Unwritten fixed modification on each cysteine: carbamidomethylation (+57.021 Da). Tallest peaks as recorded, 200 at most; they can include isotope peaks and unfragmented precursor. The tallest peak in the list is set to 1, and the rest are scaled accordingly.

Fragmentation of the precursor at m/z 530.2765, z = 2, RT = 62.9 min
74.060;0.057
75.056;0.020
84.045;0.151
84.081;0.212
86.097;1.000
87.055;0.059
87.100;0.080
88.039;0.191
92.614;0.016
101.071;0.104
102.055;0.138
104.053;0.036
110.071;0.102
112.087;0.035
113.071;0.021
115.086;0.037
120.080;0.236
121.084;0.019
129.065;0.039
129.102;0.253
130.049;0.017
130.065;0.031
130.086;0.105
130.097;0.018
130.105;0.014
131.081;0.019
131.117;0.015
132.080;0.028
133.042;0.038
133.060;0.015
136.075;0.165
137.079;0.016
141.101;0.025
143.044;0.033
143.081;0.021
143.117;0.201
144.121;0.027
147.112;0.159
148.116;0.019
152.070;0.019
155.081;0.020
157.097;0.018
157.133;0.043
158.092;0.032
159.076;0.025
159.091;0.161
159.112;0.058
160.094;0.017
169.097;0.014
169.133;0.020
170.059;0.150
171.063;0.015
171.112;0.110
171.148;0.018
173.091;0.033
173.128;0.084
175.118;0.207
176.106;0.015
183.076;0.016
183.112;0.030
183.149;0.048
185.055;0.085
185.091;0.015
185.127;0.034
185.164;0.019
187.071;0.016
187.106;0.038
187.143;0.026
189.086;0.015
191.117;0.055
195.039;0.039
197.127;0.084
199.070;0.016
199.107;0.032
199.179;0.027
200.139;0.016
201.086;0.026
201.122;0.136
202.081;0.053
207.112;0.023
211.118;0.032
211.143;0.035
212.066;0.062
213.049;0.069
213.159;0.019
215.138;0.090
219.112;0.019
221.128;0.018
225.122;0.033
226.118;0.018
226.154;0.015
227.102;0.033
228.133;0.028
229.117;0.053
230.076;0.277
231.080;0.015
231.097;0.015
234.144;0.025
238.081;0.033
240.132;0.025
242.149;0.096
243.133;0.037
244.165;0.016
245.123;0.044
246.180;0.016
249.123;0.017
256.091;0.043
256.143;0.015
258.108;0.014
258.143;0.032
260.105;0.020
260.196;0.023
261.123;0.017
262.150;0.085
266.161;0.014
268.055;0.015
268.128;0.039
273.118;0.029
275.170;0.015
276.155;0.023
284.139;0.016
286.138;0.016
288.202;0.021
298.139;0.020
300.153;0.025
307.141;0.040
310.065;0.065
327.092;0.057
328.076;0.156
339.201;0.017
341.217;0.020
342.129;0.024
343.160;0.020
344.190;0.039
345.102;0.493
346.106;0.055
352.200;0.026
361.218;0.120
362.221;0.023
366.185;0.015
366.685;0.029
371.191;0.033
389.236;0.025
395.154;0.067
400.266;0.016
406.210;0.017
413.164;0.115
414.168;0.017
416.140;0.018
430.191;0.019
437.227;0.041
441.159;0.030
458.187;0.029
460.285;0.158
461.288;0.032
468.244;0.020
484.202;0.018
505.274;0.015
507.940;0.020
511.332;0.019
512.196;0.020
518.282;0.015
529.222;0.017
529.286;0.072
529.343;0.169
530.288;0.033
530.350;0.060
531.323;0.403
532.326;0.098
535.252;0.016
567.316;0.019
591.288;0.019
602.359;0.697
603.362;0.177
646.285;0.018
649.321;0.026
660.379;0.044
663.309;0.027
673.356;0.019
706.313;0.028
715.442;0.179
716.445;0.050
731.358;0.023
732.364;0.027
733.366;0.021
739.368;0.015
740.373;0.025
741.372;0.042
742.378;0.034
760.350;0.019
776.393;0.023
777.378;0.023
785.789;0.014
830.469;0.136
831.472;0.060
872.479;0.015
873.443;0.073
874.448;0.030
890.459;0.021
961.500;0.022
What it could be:
- DNDLAAVVSR (confident, 99%)
Mass error: +2.6 ppm | Explained intensity: 47% | Bond coverage: 7 of 9 | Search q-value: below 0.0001 | Source protein: Lamin B2 (LMNB2, A0A671Y1Y3) | Location: 150-159 | Organism: Sparus aurata | Measured neutral mass: 1058.538 Da
Ion assignments: 86.097 = immonium L/I | 87.055 = immonium N | 87.100 = immonium L/I M+1 | 88.039 = a1 | 112.087 = immonium R-NH3 | 115.086 = int. AA-CO | 143.081 = int. AA | 143.117 = int. AV-CO | 144.121 = int. AV-CO M+1 | 157.133 = int. LA-CO | 158.092 = y1-NH3 | 159.112 = int. VS-CO | 169.097 = int. VS-H2O | 171.112 = int. AV | 175.118 = y1 | 185.127 = int. LA | 187.106 = int. VS | 201.122 = int. DL-CO | 202.081 = a2 | 212.066 = b2-H2O | 213.049 = b2-NH3 | 229.117 = int. DL | 230.076 = b2 | 231.080 = b2 M+1 | 242.149 = int. AAV | 245.123 = y2-NH3 | 262.150 = y2 | 300.153 = int. DLA | 327.092 = b3-H2O | 328.076 = b3-NH3 | 341.217 = int. AAVV | 343.160 = int. NDL | 344.190 = y3-NH3 | 345.102 = b3 | 346.106 = b3 M+1 | 361.218 = y3 | 362.221 = y3 M+1 | 371.191 = int. DLAA | 430.191 = a4 | 441.159 = b4-NH3 | 458.187 = b4 | 460.285 = y4 | 461.288 = y4 M+1 | 512.196 = b5-NH3 | 602.359 = y6 | 603.362 = y6 M+1 | 715.442 = y7 | 716.445 = y7 M+1 | 830.469 = y8 | 831.472 = y8 M+1

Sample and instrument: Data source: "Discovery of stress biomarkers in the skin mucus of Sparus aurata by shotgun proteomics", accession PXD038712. This sample is of Sparus aurata origin. Conditions of this sample: material: skin mucus; treatment: hypoxia. Peptides were generated by digestion with trypsin. Acquisition was done on Q Exactive.